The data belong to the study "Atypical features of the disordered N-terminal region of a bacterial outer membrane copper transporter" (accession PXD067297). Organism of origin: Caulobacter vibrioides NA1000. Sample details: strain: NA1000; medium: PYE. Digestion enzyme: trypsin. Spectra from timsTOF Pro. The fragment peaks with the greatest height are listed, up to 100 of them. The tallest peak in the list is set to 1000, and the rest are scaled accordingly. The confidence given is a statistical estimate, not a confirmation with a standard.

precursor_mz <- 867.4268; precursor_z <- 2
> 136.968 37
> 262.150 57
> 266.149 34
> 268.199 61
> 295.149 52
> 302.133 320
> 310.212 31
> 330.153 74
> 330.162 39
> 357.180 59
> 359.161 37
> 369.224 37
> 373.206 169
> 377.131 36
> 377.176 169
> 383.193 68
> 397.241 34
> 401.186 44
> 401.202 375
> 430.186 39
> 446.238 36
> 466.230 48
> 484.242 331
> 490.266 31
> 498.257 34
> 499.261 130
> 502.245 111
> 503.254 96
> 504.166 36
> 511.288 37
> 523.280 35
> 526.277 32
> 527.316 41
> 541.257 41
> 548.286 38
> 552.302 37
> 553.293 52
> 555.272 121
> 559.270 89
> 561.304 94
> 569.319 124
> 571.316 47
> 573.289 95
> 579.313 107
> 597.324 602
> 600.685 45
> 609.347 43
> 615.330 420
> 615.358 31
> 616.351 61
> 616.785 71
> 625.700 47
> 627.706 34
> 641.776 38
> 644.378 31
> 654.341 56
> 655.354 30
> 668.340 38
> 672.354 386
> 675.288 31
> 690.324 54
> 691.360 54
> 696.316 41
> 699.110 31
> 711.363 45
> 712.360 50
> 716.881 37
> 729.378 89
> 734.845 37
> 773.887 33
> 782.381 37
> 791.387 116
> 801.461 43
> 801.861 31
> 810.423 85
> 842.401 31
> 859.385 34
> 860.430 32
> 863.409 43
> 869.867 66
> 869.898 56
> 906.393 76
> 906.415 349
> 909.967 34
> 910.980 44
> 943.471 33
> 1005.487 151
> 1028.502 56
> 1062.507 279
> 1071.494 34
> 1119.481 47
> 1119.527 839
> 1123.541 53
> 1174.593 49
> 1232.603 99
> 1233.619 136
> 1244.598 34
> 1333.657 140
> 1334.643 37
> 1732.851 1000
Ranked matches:
  TAEVTLGGVDTEALDSR (0.99)
Formula: C71H120N20O30 | Monoisotopic mass: 1732.8479 Da | Precursor error: -5.1 ppm | Explained intensity: 55% | Bonds covered: 12 of 16 | Species: Caulobacter vibrioides | Observed mass: 1732.839 Da
Fragment ions: 1119.53 [y11] | 597.32 [b6-H2O] | 615.33 [b6] | 672.35 [b7] | 401.20 [b4] | 906.42 [y8] | 484.24 [b5-H2O] | 302.13 [b3] | 1062.51 [y10] | 373.21 [a4] | 377.18 [y3] | 1005.49 [y9] | 1333.66 [y13] | 791.39 [y7] | 502.25 [b5] | 1232.60 [y12] | 503.25 [y9 2+] | 561.30 [y5] | 729.38 [b8] | 810.42 [b9-H2O] | 383.19 [b4-H2O] | 262.15 [y2] | 654.34 [b7-H2O] | 711.36 [b8-H2O] | 359.16 [y3-H2O] | 1244.60 [b13] | 943.47 [b10] | 490.27 [y4]